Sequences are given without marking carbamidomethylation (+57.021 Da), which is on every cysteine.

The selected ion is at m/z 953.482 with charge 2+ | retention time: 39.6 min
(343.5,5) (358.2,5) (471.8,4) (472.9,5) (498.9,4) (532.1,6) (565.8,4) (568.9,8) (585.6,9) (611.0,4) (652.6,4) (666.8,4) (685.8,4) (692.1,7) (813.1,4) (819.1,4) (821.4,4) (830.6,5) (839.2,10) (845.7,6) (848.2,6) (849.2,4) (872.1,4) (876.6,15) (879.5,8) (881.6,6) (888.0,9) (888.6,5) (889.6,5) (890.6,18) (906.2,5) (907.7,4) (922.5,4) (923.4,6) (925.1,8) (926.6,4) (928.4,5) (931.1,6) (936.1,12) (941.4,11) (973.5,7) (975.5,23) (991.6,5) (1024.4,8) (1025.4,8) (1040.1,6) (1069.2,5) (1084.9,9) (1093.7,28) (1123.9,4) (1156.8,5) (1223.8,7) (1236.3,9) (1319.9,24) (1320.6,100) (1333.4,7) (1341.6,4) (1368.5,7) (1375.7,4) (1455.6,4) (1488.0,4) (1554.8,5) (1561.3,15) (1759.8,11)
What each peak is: 888.6 y8 | 1320.6 y12 | 839.2 y15 2+ | 1333.4 b12 | 1759.8 b16 | 568.9 y10 2+ or b5-NH3
Putative peptide: DLNDQPSFTEVSDIVVK [99%]
Modified residues: none
Chemical formula: C83H132N20O31
Monoisotopic mass: 1904.9367 Da
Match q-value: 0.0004
Protein's organism: Trichococcus patagoniensis
Observed mass: 1904.949 Da
Order not fixed by the main ion series: D1-L2, N3-Q5, P6-T9, E10-S12, D13-V16

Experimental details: Sample: Trichococcus patagoniensis. Sample details: strain: DSM 18806T; material: cells; treatment: growth at 30 °C; extract: French press lysate, in-gel tryptic digest; fraction: gel slice c. Enzymatic digestion was performed using trypsin. The instrument in this experiment was LTQ Orbitrap; ions were fragmented by CID. Fragment masses are of low resolution, good to about 0.5 m/z.